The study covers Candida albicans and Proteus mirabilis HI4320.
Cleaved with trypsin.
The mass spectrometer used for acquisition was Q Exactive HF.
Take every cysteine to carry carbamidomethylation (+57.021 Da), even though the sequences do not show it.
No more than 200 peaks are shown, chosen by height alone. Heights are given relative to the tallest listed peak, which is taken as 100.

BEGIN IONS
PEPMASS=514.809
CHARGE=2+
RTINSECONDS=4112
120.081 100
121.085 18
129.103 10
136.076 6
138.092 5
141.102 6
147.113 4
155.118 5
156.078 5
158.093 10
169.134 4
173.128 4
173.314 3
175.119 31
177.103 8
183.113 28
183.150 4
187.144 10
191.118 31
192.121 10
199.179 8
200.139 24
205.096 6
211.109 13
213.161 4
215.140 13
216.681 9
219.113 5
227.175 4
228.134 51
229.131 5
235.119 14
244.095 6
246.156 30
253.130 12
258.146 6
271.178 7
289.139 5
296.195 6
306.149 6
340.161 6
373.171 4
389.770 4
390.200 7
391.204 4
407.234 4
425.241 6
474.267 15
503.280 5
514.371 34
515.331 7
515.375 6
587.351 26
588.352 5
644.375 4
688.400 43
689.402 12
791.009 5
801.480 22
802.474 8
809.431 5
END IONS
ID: LNITLVEAR, firm, 99%
Molecular formula: C45H81N13O14
Theoretical neutral mass: 1027.6026 Da
Share of listed intensity explained: 42%
Precursor neutral mass: 1027.603 Da
Residues whose order the peaks leave open: L1-N2, V6-E7
Annotated peaks:
y1: 175.119
y2: 246.156
y4: 474.267
y5: 587.351
y6: 688.400
y7: 801.480
b2: 228.134
y1-17: 158.093
y2-17: 229.131
b2-17: 211.109
b4-17: 425.241
a2: 200.139
IT-28 internal: 187.144
LV internal: 213.161
IT internal: 215.140
y5 M+1: 588.352
y6 M+1: 689.402